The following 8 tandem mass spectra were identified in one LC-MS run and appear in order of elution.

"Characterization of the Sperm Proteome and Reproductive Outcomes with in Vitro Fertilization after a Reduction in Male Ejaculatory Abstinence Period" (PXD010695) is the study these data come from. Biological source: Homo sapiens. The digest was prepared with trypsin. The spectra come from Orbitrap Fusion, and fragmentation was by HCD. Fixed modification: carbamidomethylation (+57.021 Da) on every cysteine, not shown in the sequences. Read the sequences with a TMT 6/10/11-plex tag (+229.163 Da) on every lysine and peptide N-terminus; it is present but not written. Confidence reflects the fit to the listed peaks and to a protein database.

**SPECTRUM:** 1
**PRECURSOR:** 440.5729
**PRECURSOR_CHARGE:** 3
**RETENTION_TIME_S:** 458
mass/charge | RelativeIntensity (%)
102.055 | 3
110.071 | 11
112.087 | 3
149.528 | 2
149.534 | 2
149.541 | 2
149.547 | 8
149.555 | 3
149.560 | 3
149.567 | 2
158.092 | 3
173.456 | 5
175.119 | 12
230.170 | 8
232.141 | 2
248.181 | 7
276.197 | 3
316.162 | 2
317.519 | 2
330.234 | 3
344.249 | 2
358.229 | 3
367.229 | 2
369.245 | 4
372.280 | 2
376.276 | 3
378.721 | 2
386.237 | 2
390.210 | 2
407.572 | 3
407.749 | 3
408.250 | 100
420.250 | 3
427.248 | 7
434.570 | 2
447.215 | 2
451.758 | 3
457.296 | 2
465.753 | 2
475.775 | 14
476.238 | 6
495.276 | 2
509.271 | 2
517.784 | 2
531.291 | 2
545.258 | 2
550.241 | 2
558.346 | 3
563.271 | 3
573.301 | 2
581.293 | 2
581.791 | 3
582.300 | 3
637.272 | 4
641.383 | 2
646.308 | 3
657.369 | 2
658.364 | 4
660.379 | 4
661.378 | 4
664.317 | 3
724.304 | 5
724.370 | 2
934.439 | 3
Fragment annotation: 175.119 y1 | 390.210 y3 | 550.241 y4 | 637.272 y5 | 724.304 y6 | 934.439 y8 | 465.753 b6++ | 509.271 b7++ | 573.301 b8++ | 158.092 y1-NH3 | 434.570 prec-H2O+++ | 112.087 imm R-NH3 | 230.170 tag ion
Candidate peptides:
1) RPISSCSQR: 90%
Backbone bonds with an ion: 7 of 8

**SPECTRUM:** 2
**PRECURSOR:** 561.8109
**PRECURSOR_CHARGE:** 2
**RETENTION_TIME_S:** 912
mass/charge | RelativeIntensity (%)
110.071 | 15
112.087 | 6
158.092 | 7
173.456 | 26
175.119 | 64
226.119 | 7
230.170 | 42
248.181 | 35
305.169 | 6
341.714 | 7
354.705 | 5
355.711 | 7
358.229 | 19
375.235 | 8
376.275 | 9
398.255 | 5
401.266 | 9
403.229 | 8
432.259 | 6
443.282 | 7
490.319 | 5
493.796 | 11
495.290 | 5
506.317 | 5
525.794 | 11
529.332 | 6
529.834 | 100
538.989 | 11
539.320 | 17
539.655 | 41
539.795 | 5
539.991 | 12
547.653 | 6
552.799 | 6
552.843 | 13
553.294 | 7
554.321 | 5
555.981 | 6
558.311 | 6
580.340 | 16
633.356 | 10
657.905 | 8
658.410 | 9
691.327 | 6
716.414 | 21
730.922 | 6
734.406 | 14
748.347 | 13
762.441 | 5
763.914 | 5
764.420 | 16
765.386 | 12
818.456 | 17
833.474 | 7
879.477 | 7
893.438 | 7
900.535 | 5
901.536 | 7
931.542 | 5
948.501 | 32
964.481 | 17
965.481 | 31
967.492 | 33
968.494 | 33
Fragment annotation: 175.119 y1 | 765.386 y6 | 358.229 b1 | 633.356 b3 | 734.406 b4 | 833.474 b5 | 948.501 b6 | 158.092 y1-NH3 | 552.799 prec-H2O++ | 553.294 prec-NH3++ | 112.087 imm R-NH3 | 230.170 tag ion
Candidate peptides:
1) QFQTVDR: 98%
Backbone bonds with an ion: 5 of 6
Probably co-isolated: NVHPQYPEGGK (3+, m/z 561.98): 376.275 y1 | 443.282 b2 | 490.319 y3 | 580.340 b3 | 716.414 y5 | 879.477 y6

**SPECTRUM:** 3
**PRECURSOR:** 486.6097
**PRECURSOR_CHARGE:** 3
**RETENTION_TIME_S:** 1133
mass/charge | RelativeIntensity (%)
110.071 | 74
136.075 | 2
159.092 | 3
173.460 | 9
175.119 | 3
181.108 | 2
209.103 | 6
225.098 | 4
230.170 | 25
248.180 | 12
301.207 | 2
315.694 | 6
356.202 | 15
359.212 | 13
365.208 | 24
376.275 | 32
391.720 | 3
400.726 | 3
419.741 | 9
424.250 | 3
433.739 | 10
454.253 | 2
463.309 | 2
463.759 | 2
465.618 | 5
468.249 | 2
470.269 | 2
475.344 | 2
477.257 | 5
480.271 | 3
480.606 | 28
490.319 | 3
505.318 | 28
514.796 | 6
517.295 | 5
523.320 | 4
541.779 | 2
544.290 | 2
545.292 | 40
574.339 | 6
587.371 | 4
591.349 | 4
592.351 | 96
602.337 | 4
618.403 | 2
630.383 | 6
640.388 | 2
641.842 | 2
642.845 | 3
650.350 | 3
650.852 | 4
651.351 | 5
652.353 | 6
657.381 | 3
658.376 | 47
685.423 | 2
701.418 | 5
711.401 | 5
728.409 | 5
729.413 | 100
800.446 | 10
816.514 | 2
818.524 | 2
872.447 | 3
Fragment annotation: 376.275 y1 | 505.318 y2 | 592.351 y3 | 365.208 y4++ | 800.446 y5 | 400.726 y5++ | 359.212 b1 | 545.292 b2 | 658.376 b3 | 729.413 b4 | 433.739 b5++ | 477.257 b6++ | 541.779 b7++ | 574.339 y3-H2O | 356.202 y4-H2O++ | 391.720 y5-H2O++ | 711.401 b4-H2O | 468.249 b6-H2O++ | 517.295 a2 | 630.383 a3 | 701.418 a4 | 480.606 prec-H2O+++ | 181.108 int AH-CO | 209.103 int AH | 225.098 int HS | 110.071 imm H | 159.092 imm W | 230.170 tag ion
Candidate peptides:
1) EWIAHSEK: 99%
Backbone bonds with an ion: 7 of 7

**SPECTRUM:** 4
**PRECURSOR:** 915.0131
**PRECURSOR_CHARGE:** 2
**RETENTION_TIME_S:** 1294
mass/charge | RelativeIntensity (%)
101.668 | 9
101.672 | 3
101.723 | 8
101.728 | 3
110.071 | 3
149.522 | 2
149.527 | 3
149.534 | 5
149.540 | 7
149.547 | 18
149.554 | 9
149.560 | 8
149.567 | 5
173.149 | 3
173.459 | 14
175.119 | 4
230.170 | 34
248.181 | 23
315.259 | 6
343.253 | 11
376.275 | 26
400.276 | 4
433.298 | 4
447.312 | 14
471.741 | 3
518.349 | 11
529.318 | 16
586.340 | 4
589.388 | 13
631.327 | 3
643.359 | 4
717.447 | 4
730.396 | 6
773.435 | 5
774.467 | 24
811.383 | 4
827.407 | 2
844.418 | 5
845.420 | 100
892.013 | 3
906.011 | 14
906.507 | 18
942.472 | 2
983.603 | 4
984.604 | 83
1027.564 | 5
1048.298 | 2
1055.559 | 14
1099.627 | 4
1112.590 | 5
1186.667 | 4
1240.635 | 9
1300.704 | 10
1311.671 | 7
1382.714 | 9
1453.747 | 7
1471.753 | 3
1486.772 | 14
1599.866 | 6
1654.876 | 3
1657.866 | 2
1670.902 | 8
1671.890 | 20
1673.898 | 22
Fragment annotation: 376.275 y1 | 447.312 y2 | 518.349 y3 | 589.388 y4 | 717.447 y5 | 774.467 y6 | 984.604 y8 | 1099.627 y9 | 1186.667 y10 | 1300.704 y12 | 1486.772 y14 | 343.253 b1 | 400.276 b2 | 529.318 b3 | 586.340 b4 | 643.359 b5 | 730.396 b6 | 845.420 b7 | 942.472 b8 | 1055.559 b9 | 1240.635 b11 | 1311.671 b12 | 1382.714 b13 | 1453.747 b14 | 827.407 b7-H2O | 315.259 a1 | 1027.564 a9 | 906.011 prec-H2O++ | 906.507 prec-NH3++ | 230.170 tag ion
Candidate peptides:
1) LGEGGSDPIGQAAAK: 99%
Backbone bonds with an ion: 14 of 14

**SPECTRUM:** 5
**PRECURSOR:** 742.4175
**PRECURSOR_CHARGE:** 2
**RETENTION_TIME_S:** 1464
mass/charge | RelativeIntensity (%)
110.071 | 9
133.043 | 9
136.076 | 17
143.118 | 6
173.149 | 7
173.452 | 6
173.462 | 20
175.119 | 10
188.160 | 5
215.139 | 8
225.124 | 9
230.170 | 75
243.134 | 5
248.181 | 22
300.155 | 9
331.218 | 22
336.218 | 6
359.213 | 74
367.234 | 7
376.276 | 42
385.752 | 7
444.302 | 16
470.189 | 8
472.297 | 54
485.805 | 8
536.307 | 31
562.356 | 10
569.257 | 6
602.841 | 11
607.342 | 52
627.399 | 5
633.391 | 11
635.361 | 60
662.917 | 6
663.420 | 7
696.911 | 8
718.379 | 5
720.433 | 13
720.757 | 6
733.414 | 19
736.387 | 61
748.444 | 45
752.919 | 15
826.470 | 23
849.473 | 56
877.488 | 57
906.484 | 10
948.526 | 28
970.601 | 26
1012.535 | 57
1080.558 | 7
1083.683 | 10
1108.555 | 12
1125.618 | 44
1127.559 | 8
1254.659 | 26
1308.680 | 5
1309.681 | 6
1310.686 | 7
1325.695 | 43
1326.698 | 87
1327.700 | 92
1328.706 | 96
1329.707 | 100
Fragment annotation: 376.276 y1 | 536.307 y2 | 607.342 y3 | 736.387 y4 | 849.473 y5 | 1012.535 y6 | 1125.618 y7 | 359.213 b1 | 472.297 b2 | 635.361 b3 | 748.444 b4 | 877.488 b5 | 948.526 b6 | 1108.555 b7 | 718.379 y4-H2O | 331.218 a1 | 444.302 a2 | 1080.558 a7 | 733.414 prec-H2O++ | 215.139 int LE-CO | 225.124 int LE-H2O | 243.134 int LE | 133.043 imm C(cam) | 136.076 imm Y | 230.170 tag ion
Candidate peptides:
1) ELYLEACK: 99%
Backbone bonds with an ion: 7 of 7

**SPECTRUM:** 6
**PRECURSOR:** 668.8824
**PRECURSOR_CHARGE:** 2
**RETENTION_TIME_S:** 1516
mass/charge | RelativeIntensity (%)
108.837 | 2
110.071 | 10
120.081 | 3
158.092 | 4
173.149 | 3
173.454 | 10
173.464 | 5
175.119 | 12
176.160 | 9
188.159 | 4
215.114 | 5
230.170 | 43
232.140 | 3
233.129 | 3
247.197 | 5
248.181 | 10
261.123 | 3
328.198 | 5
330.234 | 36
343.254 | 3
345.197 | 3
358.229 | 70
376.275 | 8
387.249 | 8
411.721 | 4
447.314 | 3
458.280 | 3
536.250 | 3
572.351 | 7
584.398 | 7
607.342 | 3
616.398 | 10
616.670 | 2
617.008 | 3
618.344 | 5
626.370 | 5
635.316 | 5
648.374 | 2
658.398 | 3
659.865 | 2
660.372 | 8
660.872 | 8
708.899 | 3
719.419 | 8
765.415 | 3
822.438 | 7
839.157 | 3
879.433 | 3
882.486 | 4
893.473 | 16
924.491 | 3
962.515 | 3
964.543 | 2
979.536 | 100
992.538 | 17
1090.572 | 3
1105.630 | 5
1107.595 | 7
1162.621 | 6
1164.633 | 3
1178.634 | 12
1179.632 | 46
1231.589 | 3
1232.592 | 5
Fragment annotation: 175.119 y1 | 232.140 y2 | 572.351 y6 | 719.419 y7 | 882.486 y8 | 979.536 y9 | 358.229 b1 | 618.344 b3 | 765.415 b4 | 822.438 b5 | 893.473 b6 | 992.538 b7 | 1105.630 b8 | 158.092 y1-NH3 | 215.114 y2-NH3 | 328.198 y3-NH3 | 962.515 y9-NH3 | 330.234 a1 | 964.543 a7 | 660.372 prec-NH3++ | 233.129 int PY-CO | 261.123 int PY | 536.250 int PYFGA | 635.316 int PYFGAV | 120.081 imm F | 230.170 tag ion | 660.872 prec-NH3++ iso1
Candidate peptides:
1) QPYFGAVIGR: 99%
Backbone bonds with an ion: 9 of 9

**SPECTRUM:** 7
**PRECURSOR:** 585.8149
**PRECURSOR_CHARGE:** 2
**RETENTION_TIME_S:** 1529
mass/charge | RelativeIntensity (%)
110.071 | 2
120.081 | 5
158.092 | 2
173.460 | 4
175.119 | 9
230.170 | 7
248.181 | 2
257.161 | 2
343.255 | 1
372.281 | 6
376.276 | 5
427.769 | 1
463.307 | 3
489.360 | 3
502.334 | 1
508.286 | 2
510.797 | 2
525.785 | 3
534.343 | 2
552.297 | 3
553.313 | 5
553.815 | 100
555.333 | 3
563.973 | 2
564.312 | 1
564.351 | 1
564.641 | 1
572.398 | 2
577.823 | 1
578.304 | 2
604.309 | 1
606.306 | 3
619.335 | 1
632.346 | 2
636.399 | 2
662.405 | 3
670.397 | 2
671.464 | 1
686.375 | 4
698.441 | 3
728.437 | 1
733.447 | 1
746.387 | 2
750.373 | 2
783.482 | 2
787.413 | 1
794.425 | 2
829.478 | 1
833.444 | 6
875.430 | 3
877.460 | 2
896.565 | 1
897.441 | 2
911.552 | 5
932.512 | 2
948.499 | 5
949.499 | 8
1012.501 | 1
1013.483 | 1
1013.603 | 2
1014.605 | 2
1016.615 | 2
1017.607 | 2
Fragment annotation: 175.119 y1 | 552.297 y4 | 794.425 y6 | 619.335 b3 | 750.373 b4 | 897.441 b5 | 158.092 y1-NH3 | 257.161 y2-NH3 | 555.333 b3-CH4SO | 686.375 b4-CH4SO | 833.444 b5-CH4SO | 932.512 b6-CH4SO | 553.815 prec-CH4SO++ | 120.081 imm F | 230.170 tag ion
Candidate peptides:
1) M[Oxidation]IEMFVR: 90%
Backbone bonds with an ion: 5 of 6
Probably co-isolated: ITPELLTR (2+, m/z 586.36): 502.334 y4 | 670.397 b4 | 783.482 b5 | 829.478 y7 | 896.565 b6

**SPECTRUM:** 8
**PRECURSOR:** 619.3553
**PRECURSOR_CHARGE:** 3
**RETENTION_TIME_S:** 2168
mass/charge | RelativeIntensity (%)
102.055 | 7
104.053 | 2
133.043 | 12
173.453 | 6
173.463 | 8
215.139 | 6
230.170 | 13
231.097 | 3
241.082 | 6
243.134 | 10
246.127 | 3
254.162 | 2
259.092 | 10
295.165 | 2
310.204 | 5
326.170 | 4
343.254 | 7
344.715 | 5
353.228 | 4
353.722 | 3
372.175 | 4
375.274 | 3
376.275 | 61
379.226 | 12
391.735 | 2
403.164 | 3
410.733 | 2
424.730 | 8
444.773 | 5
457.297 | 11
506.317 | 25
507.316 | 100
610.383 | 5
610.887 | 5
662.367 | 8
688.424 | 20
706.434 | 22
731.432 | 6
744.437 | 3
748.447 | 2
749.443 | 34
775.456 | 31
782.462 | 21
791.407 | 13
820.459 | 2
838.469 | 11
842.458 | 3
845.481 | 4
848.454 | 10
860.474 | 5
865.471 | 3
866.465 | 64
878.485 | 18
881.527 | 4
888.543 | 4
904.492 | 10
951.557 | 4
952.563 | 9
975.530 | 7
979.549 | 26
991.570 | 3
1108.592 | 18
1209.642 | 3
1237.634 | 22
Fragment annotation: 662.367 y5 | 791.407 y6 | 904.492 y7 | 975.530 y8 | 457.297 b2 | 782.462 b5 | 881.527 b6 | 952.563 b7 | 102.055 imm E | 133.043 imm C(cam) | 230.170 tag ion
Candidate peptides:
1) NLPLDVAIECLTLR: 90%
Backbone bonds with an ion: 6 of 13